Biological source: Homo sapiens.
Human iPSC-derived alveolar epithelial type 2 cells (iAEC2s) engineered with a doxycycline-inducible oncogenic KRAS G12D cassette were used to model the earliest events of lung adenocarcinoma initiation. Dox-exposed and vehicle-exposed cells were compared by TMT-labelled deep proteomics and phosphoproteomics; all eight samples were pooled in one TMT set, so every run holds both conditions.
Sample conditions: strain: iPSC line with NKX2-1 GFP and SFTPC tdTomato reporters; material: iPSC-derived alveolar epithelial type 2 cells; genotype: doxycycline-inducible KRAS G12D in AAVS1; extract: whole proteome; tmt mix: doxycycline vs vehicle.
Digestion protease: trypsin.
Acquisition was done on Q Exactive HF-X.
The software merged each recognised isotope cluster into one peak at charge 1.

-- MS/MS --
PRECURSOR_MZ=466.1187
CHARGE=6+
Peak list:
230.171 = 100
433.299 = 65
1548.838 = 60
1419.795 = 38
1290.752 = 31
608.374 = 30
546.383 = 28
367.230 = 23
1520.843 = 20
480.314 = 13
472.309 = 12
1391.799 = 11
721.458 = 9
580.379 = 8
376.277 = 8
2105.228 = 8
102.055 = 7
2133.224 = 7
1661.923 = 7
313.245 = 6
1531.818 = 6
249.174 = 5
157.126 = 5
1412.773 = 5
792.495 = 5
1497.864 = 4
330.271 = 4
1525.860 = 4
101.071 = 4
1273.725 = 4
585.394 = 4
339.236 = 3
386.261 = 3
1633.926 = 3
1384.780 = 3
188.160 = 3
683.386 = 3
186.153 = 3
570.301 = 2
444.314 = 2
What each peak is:
101.07,imm. Q
102.06,imm. E
230.17,intact tag
339.24,a(1)
367.23,b(1)
376.28,y(1)
433.30,y(2)
444.31,internal NK[TMT6plex]-CO
472.31,internal NK[TMT6plex]
480.31,b(2)
546.38,y(3)
580.38,a(3)
585.39,internal LNK[TMT6plex]
608.37,b(3)
721.46,b(4)
792.50,b(5)
1273.73,b(9)-NH3
1290.75,b(9)
1391.80,a(10)
1419.80,b(10)
1520.84,a(11)
1531.82,b(11)-NH3
1548.84,b(11)
1633.93,a(12)
1661.92,b(12)
2105.23,a(14)
2133.22,b(14)
Best hit: [TMT6plex]-HLQLAIRNDEELNK[TMT6plex]LLGK[TMT6plex], 0.99
Modified residues: a TMT 6/10/11-plex tag on the N-terminus, a TMT 6/10/11-plex tag on K14 and a TMT 6/10/11-plex tag on K18
Elemental formula: C116[13C]12H218N31[15N]3O34
Error: -0.1 ppm
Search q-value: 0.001
Measured neutral mass: 2790.669 Da
Stretches of unproven order: I6-D9, N13-K14